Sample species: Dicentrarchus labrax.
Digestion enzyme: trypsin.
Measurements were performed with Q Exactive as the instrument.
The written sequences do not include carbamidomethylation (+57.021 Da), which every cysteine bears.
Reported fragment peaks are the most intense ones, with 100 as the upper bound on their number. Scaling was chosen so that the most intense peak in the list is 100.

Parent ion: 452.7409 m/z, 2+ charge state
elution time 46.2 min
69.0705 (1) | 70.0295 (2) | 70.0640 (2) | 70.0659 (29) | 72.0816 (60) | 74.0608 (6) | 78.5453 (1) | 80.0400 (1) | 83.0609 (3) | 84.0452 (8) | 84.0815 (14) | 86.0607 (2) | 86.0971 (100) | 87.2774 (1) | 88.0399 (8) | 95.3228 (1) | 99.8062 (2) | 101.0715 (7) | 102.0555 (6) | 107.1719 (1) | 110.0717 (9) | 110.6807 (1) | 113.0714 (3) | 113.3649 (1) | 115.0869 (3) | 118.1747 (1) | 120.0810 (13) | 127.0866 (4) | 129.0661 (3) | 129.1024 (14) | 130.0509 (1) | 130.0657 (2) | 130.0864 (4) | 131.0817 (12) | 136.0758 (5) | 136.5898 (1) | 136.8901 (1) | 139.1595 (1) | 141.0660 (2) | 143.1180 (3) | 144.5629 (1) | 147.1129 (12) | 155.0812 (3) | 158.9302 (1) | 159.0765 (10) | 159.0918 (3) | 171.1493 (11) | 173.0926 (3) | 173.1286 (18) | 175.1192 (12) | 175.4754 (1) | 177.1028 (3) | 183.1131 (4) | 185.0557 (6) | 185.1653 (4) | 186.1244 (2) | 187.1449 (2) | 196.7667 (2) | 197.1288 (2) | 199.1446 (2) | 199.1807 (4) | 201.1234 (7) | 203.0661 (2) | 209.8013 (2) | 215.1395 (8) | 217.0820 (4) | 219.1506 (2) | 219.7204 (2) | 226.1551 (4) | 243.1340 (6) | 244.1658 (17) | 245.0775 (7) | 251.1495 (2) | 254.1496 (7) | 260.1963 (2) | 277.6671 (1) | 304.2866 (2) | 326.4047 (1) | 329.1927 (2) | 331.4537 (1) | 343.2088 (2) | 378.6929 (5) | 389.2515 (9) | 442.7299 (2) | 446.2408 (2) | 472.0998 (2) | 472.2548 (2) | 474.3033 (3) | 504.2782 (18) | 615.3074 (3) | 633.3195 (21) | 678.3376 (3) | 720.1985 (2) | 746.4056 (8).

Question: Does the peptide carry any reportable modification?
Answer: No reportable modification.

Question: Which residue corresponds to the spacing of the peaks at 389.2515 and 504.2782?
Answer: They sit 115.0267 apart, and that matches aspartate (D) (residue mass 115.0269).

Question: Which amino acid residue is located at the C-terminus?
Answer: Arginine, written R.

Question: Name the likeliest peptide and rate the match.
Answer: ASLEDTLR - very strong, 98%

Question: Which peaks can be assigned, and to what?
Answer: 175.1192 [y1 +R]; 389.2515 [y3 +TL]; 504.2782 [y4 +D]; 633.3195 [y5 +E]; 746.4056 [y6 +L]; 159.0765 [b2 +AS]; 615.3074 [y5-18]; 141.0660 [b2-18]; 254.1496 [b3-18]; 131.0817 [a2]; 244.1658 [a3]; 74.0608 [imm(T)]; 84.0452 [imm(E-18)]; 86.0971 [imm(L/I)]; 88.0399 [imm(D)]; 102.0555 [imm(E)]

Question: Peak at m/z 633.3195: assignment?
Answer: What appears at m/z 633.3195 is y5, namely the last 5 residues (EDTLR), charge 1+.

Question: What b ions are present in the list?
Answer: b2.

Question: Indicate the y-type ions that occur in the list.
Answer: y1, y3, y4, y5 and y6.